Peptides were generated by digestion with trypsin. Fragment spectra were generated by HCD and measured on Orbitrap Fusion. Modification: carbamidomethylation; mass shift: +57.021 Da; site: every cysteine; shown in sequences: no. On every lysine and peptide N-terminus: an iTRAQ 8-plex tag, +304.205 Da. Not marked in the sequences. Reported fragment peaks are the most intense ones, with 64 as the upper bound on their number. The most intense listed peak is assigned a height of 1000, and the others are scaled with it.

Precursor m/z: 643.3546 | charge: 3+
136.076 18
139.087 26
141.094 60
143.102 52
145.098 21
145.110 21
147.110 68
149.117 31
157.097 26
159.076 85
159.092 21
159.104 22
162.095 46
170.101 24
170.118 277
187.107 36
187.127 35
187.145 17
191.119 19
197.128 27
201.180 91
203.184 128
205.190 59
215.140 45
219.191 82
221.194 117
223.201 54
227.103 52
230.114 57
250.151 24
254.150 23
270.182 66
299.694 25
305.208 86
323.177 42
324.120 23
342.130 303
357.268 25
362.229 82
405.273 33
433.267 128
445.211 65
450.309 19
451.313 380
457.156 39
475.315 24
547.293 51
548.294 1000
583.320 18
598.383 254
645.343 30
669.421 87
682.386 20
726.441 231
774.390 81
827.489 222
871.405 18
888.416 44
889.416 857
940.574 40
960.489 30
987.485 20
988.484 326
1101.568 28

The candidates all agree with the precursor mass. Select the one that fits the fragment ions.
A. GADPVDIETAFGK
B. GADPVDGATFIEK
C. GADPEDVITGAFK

Option C. Matching b and y ions: 8 for A, 5 for B and 15 for C.

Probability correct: 99%
Annotated peaks: b3 at 548.294; b6 at 889.416; y1 at 451.313; b7 at 988.484; internal-DPE at 342.130; y2 at 598.383; y4 at 726.441; y5 at 827.489; b2 at 433.267; y3 at 669.421; internal-TG at 159.076; b1 at 362.229; b5 at 774.390; internal-TGA at 230.114; internal-PE at 227.103; internal-IT at 215.140; y6 at 940.574; internal-DPED at 457.156; a2 at 405.273; b4 at 645.343; a7 at 960.489; b8 at 1101.568; internal-IT-H2O at 197.128; y2^2 at 299.694; b6-H2O at 871.405; internal-IT-CO at 187.145